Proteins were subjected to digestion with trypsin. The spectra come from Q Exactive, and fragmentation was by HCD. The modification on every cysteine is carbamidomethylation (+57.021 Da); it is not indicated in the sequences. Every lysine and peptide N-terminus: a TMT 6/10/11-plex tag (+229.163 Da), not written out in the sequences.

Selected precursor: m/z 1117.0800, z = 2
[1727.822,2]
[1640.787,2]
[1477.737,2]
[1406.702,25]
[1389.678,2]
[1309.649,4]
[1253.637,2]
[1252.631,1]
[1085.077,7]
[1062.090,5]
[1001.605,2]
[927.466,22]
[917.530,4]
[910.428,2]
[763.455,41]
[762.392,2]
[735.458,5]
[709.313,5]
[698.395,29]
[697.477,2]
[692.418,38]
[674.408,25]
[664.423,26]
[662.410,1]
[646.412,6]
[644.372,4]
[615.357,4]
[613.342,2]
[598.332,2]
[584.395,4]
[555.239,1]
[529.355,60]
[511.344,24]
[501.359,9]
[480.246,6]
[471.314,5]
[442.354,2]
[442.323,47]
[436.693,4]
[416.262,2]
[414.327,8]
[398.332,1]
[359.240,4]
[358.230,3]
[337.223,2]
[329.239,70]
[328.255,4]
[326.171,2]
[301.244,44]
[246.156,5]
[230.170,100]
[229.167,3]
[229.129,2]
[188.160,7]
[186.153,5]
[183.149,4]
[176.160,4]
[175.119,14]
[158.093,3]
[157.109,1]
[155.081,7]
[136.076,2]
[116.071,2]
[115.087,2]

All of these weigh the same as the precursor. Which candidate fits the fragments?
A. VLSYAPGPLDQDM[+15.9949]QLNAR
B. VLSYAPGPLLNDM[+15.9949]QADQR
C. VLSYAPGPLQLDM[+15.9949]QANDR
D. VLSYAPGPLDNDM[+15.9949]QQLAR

Option D: VLSYAPGPLDNDM[+15.9949]QQLAR. The b and y ions that match come to 8 for A, 7 for B, 7 for C and 11 for D.

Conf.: very strong, 99%
What each peak is: intact tag (230.170); b(1) (329.239); b(3) (529.355); b(2) (442.323); a(1) (301.244); b(5) (763.455); b(4) (692.418); y(6)-CH4SO (698.395); a(4) (664.423); y(13)-CH4SO (1406.702); b(4)-H2O (674.408); b(3)-H2O (511.344); y(8)-CH4SO (927.466); y(1) (175.119); a(3) (501.359); a(2) (414.327); precursor-CH4SO²⁺ (1085.077); internal-PG (155.081); internal-PGPLD (480.246); a(5) (735.458); y(2) (246.156); y(5) (615.357); b(7) (917.530); y(12)-CH4SO (1309.649); y(3) (359.240); y(1)-NH3 (158.093); Y immonium (136.076); y(6) (762.392); internal-PLD (326.171); y(5)-NH3 (598.332); y(11)-CH4SO+i (1253.637); y(2)-NH3 (229.129); y(14)-CH4SO (1477.737); y(1)-H2O (157.109); internal-PLDND (555.239); y(11)-CH4SO (1252.631)